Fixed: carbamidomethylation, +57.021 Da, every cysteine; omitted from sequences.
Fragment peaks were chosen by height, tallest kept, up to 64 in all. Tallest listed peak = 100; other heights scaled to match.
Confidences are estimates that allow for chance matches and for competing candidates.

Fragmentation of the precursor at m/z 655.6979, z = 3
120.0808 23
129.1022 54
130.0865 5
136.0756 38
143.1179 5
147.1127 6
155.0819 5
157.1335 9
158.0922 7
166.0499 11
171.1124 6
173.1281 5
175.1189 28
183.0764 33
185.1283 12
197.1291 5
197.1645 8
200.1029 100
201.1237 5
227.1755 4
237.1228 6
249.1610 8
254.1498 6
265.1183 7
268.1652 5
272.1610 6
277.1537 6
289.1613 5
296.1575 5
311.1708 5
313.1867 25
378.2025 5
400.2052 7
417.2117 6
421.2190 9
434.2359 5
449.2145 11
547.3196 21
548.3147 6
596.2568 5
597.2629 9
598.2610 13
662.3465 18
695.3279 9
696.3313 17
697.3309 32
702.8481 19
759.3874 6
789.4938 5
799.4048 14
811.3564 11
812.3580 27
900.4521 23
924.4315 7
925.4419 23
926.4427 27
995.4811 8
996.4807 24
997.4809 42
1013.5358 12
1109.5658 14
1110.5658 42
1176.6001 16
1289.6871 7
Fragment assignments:
136.08 → immonium Y
158.09 → y1-NH3
175.12 → y1
254.15 → int. GLT-H2O
272.16 → int. GLT
378.20 → int. LTY
400.21 → y7++
417.21 → y4-NH3
434.24 → y4
547.32 → y5
662.35 → y6
789.49 → b7
799.40 → y7
900.45 → y8
1013.54 → y9
1176.60 → y10
1289.69 → y11
What it could be:
1. KLGLTYLYITHDLSTAR: 99%
PTMs: none
Intensity explained: 24%
Precursor neutral mass: 1964.072 Da
Order not shown by the fragments: K1-Y6, S14-A16

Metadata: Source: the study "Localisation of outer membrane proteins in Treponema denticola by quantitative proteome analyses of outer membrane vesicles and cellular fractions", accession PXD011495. Species of origin: Treponema denticola ATCC 35405. Recorded for this sample: strain: ATCC 35405. Peptides were generated by digestion with trypsin. The mass spectrometer was Q Exactive.